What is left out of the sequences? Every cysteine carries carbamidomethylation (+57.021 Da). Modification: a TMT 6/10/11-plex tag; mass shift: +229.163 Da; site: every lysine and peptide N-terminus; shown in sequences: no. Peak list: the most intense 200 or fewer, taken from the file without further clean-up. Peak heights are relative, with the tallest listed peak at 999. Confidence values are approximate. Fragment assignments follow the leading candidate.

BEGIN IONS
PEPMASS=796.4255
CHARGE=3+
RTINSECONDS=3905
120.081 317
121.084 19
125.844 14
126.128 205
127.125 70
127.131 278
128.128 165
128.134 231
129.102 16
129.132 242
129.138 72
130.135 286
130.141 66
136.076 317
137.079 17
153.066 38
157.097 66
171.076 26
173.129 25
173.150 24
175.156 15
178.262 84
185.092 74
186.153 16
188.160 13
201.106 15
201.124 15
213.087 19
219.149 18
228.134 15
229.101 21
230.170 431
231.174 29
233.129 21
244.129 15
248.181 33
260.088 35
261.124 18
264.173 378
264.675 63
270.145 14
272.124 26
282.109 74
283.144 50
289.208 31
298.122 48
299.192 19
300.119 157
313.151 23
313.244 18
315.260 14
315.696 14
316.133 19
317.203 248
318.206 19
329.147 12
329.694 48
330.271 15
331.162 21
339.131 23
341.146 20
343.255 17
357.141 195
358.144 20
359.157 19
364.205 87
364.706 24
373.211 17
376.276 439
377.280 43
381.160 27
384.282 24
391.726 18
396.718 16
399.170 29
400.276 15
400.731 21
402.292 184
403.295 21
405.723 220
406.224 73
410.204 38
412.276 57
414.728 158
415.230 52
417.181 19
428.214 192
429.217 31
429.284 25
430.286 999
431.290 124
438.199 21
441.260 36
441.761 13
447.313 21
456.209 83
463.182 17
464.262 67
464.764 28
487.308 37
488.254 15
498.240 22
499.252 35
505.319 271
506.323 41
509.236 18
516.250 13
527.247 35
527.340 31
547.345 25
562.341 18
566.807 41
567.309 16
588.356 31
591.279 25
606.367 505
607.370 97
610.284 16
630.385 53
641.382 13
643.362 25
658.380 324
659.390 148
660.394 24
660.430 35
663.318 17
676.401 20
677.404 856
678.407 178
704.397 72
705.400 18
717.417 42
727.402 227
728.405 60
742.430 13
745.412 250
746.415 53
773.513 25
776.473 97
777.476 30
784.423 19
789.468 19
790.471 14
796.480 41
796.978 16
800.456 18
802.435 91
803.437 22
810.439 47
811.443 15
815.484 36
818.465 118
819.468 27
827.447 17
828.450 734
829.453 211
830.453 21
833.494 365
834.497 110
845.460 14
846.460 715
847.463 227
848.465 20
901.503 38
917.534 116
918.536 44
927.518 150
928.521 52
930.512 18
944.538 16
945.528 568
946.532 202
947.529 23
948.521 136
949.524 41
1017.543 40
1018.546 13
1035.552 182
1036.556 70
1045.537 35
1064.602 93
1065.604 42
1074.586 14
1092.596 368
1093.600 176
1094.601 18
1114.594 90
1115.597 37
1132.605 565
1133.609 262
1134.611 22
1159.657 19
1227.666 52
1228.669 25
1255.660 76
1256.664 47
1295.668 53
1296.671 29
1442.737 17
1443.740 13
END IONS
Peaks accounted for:
- F immonium, 120.081
- F immonium isotope, 121.084
- tag reporter, 126.128
- tag reporter, 127.125
- tag reporter, 127.131
- tag reporter, 128.128
- tag reporter, 128.134
- internal GV-CO, 129.102
- tag reporter, 129.132
- tag reporter, 129.138
- tag reporter, 130.135
- tag reporter, 130.141
- Y immonium, 136.076
- Y immonium isotope, 137.079
- internal GV, 157.097
- internal TV-CO, 173.129
- internal PS, 185.092
- internal PM-CO, 201.106
- internal TV, 201.124
- internal GVA, 228.134
- internal PM, 229.101
- cleaved tag, 230.170
- cleaved tag isotope, 231.174
- internal YP-CO, 233.129
- internal SDG, 260.088
- internal YP, 261.124
- internal DGV, 272.124
- internal PSD-H2O, 282.109
- a1+, 289.208
- internal PMS-H2O, 298.122
- internal PSD, 300.119
- internal PMS, 316.133
- b1+, 317.203
- b1+ isotope, 318.206
- internal PSDG, 357.141
- internal PSDG isotope, 358.144
- internal SDGV, 359.157
- y1+, 376.276
- y1+ isotope, 377.280
- a2+, 402.292
- a2+ isotope, 403.295
- b2-H2O+, 412.276
- internal PMST, 417.181
- internal IPMS, 429.217
- b2+, 430.286
- b2+ isotope, 431.290
- internal PSDGV, 456.209
- internal YPSD, 463.182
- y2-H2O+, 487.308
- y2+, 505.319
- y2+ isotope, 506.323
- internal PMSTV, 516.250
- internal PSDGVA, 527.247
- b3+, 527.340
- y9++, 566.807
- y9++ isotope, 567.309
- y3-H2O+, 588.356
- y3+, 606.367
- y3+ isotope, 607.370
- a4+, 630.385
- b4+, 658.380
- y4-H2O+, 659.390
- y4-H2O+ isotope, 660.394
- internal PMSTVF, 663.318
- y4+, 677.404
- y4+ isotope, 678.407
- a5+, 717.417
- b5-H2O+, 727.402
- b5-H2O+ isotope, 728.405
- b5+, 745.412
- b5+ isotope, 746.415
- y5+, 776.473
- y5+ isotope, 777.476
- y6-H2O+, 815.484
- a6+, 818.465
- a6+ isotope, 819.468
- b6-H2O+, 828.450
- b6-H2O+ isotope, 829.453
- b6-H2O+ 2nd isotope, 830.453
- y6+, 833.494
- y6+ isotope, 834.497
- b6+, 846.460
- b6+ isotope, 847.463
- b6+ 2nd isotope, 848.465
- a7+, 917.534
- a7+ isotope, 918.536
- b7-H2O+, 927.518
- b7-H2O+ isotope, 928.521
- y7-H2O+, 930.512
- b7+, 945.528
- b7+ isotope, 946.532
- b7+ 2nd isotope, 947.529
- y7+, 948.521
- y7+ isotope, 949.524
- y8-H2O+, 1017.543
- y8-H2O+ isotope, 1018.546
- y8+, 1035.552
- y8+ isotope, 1036.556
- a8+, 1064.602
- a8+ isotope, 1065.604
- b8-H2O+, 1074.586
- b8+, 1092.596
- b8+ isotope, 1093.600
- b8+ 2nd isotope, 1094.601
- y9-H2O+, 1114.594
- y9-H2O+ isotope, 1115.597
- y9+, 1132.605
- y9+ isotope, 1133.609
- y9+ 2nd isotope, 1134.611
- a9+, 1227.666
- a9+ isotope, 1228.669
- b9+, 1255.660
- b9+ isotope, 1256.664
- y10+, 1295.668
- y10+ isotope, 1296.671
- y11+, 1442.737
- y11+ isotope, 1443.740
Possible peptides:
1. SIPMSTVFYPSDGVATEK, probability 0.99
Modifications: only the fixed ones
Molecular formula: C102[13C]8H173N21[15N]2O33S
Share of listed intensity explained: 83%
Backbone bonds with an ion: 17 of 17
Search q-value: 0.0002
Protein's organism: Cricetulus griseus

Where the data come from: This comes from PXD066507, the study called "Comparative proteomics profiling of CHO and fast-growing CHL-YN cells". Organism: Cricetulus griseus. Experimental condition: tmt channels: CHO-K1-IgG cells, CHL-YN-IgG cells, lung tissue (triplicates); fraction: 12. Proteins were proteolysed with trypsin. Note that the data were acquired on Orbitrap Fusion Lumos with HCD fragmentation.